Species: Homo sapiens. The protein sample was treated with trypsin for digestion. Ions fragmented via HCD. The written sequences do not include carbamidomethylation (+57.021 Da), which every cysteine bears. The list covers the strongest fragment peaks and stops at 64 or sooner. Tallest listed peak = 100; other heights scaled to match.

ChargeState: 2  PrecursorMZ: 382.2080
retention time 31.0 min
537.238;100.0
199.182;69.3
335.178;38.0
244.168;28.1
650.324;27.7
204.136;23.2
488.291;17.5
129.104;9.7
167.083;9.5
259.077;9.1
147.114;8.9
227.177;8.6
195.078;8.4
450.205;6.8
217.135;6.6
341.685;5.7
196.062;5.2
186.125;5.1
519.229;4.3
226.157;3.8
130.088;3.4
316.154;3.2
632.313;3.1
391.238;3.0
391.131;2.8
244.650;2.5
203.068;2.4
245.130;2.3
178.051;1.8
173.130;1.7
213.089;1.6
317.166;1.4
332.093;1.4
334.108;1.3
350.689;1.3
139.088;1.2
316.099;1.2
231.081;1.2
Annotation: 147.114 = y1 +K, 204.136 = y2 +G, 335.178 = y3 +M, 450.205 = y4 +D, 537.238 = y5 +S, 650.324 = y6 +I, 227.177 = b2 +LI, 129.104 = y1-H2O, 130.088 = y1-NH3, 186.125 = y2-H2O, 317.166 = y3-H2O, 519.229 = y5-H2O, 632.313 = y6-H2O, 199.182 = a2, 203.068 = int. SD, 316.099 = int. SDM-H2O, 316.154 = int. ISD, 334.108 = int. SDM, 391.131 = int. SDMG
Top candidate: LISDMGK
Certainty: high
Elemental formula: C32H58N8O11S | Bonds covered: 6 of 6 | Source protein: Hyaluronidase-4 (HYAL4, Q2M3T9) | Species: Homo sapiens | Precursor neutral mass: 762.401 Da | Order taken from the database: none